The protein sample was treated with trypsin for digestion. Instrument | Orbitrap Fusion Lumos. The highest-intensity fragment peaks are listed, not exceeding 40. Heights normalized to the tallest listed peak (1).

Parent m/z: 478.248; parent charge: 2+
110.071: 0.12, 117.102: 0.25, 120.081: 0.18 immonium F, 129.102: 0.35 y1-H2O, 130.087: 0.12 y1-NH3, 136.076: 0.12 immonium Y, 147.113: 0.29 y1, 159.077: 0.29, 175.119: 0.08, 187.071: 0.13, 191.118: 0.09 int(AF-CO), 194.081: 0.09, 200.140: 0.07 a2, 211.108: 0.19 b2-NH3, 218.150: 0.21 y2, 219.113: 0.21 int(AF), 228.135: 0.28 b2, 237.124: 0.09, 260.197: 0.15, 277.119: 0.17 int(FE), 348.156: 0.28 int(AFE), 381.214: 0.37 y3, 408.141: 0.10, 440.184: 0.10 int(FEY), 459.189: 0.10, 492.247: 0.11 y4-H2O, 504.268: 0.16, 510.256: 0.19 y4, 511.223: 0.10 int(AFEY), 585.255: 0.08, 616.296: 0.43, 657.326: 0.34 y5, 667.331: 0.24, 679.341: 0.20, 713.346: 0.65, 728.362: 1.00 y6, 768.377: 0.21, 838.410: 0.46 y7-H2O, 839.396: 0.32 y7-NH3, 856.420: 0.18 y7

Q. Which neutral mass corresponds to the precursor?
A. Computed: 954.481 Da. Method: (m/z − 1.00728) × 2.

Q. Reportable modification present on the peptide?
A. No, none to report.

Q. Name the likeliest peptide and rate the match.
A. VQAFEYAK (prob. 99%)